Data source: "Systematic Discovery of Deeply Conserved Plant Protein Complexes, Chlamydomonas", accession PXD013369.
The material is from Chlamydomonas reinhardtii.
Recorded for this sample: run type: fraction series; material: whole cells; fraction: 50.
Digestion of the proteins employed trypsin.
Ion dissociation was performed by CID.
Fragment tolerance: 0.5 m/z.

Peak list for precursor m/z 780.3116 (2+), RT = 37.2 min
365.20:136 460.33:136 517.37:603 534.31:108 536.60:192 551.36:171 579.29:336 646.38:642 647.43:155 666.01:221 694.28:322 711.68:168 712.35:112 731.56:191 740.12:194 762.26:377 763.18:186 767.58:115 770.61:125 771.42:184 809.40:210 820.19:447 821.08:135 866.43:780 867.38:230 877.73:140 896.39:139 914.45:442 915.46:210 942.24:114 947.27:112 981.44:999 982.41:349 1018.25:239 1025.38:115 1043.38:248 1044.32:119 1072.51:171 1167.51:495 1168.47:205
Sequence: GGDYWDGYEGGGGGGR
Confidence: high
PTMs: none
Formula: C66H86N20O25
Precursor error: +0.9 ppm
Bond coverage: 8 of 15
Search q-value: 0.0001
From protein: RRM domain-containing protein (CHLRE_02g084750v5, A0A2K3E0V2)
Protein positions: 580-595
Neutral mass: 1558.609 Da
Stretches of unproven order: G1-D3, G11-R16
Ions assigned: y(6) 460.33; y(7) 517.37; y(8) 646.38; y(9) 809.40; y(10) 866.43; y(11) 981.44; y(12) 1167.51; y(13)^2+ 666.01; b(5) 579.29; b(6) 694.28; b(8) 914.45; b(9) 1043.38; b(8)-18 896.39; b(9)-18 1025.38; a(4) 365.20; a(5) 551.36; prec-18^2+ 771.42; y(8) M+1 647.43; y(10) M+1 867.38; b(8) M+1 915.46; y(11) M+1 982.41; b(9) M+1 1044.32; y(12) M+1 1168.47